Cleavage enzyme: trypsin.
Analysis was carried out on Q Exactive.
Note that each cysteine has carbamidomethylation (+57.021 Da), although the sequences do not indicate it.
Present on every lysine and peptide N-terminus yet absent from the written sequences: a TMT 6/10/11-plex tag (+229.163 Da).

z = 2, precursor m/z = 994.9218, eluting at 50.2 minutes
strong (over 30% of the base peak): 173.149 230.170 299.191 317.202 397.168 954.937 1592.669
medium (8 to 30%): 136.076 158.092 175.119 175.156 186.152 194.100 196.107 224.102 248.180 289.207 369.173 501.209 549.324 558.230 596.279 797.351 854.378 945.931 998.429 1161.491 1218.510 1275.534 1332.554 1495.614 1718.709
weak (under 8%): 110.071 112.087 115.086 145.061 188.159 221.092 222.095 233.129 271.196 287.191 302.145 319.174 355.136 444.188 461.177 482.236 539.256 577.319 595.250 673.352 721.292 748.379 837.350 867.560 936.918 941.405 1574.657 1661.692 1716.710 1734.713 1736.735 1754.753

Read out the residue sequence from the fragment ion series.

The precursor ion (m/z 994.9218, charge 2+) has a neutral mass of 1987.829 Da.

y ions read from the C-terminal end; the starting point is water plus a proton (19.018):
y1 175.119: +156.101 = R
y3 319.174: +144.055 = maybe G + S; order not shown
y4 482.236: +163.062 = Y
y5 539.256: +57.020 = G
y6 596.279: +57.023 = G
y(n) 797.351: +201.072 = maybe N + S; order not shown
y(n) 854.378: +57.027 = G
y(n) 941.405: +87.027 = S
y(n) 998.429: +57.024 = G
y(n) 1161.491: +163.062 = Y
y(n) 1218.510: +57.019 = G
y(n) 1275.534: +57.024 = G
y(n) 1332.554: +57.020 = G
y(n) 1495.614: +163.060 = Y
y(n) 1592.669: +97.055 = P
From: last y ion; to: whole peptide (MH+); difference: 396.17 = S(+79.97) with the terminal +229.16

Result: S[Phospho]PYGGGYGSG{201.072}GGY{144.055}R, incomplete where a mass is shown.

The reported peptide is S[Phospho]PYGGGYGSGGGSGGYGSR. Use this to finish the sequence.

The gap of 201.072 is GGS, calculated 201.075.
The gap of 144.055 is GS, calculated 144.053.
Whole peptide: calculated 1987.826 Da, measured 1987.829.

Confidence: 99%
Annotation: {"112.087": "immonium R-NH3", "136.076": "immonium Y", "158.092": "y1-NH3", "175.119": "y1", "230.170": "whole tag", "302.145": "y3-NH3", "319.174": "y3", "369.173": "a1", "397.168": "b1", "482.236": "y4", "539.256": "y5", "595.250": "internal-PYGGGY", "596.279": "y6", "673.352": "b5-H3PO4", "797.351": "y9", "837.350": "y10-NH3", "854.378": "y10", "941.405": "y11", "945.931": "p-H3PO4(2+)", "998.429": "y12", "1161.491": "y13", "1218.510": "y14", "1275.534": "y15", "1332.554": "y16", "1495.614": "y17", "1574.657": "y18-H2O", "1592.669": "y18"}